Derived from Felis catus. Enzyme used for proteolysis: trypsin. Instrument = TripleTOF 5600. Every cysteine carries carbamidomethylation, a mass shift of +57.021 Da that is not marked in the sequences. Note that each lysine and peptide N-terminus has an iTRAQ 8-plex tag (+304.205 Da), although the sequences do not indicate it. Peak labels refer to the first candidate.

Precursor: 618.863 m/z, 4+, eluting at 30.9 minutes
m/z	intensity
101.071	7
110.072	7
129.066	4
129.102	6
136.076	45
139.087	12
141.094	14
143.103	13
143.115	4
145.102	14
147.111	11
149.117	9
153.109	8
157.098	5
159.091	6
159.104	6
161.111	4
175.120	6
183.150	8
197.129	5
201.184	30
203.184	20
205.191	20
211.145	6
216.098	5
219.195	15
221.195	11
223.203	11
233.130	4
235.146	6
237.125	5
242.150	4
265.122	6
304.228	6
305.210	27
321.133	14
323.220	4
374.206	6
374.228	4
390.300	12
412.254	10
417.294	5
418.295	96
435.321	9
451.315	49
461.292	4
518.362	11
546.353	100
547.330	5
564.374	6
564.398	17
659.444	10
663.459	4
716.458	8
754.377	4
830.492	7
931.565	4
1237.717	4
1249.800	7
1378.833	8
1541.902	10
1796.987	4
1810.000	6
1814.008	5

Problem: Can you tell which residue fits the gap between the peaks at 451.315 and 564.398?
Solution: Subtraction gives 113.083, which matches the residue mass of leucine or isoleucine (L/I) (113.084).

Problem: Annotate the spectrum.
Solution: {"y1": 451.315, "y2": 564.398, "y3": 663.459, "y8": 1249.800, "y9": 1378.833, "y10": 1541.902, "y13": 1814.008, "b1": 418.295, "b2": 546.353, "b3": 659.444, "b4": 716.458, "b5": 830.492, "b6": 931.565, "b13": 1810.000, "y13-NH3": 1796.987, "a1": 390.300, "a2": 518.362, "int(PI-CO)": 183.150, "int(PI)": 211.145, "int(NT)": 216.098, "int(QI)": 242.150, "int(PIY)": 374.206, "imm(Q)": 101.071, "imm(Y)": 136.076, "cleaved tag": 305.210}

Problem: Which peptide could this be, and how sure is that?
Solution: LQIGNTYEGRPIYVLK
Estimated probability: 0.99

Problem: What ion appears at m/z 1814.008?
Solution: The peak at m/z 1814.008 is the ion y13, which here means the last 13 residues (GNTYEGRPIYVLK), charge 1+.

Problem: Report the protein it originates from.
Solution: Carboxypeptidase A1 (CPA1, A0ABI7WM76), residues 153 to 168.

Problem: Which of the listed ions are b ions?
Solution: b1, b2, b3, b4, b5, b6 and b13.

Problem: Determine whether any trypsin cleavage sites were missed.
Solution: No missed sites.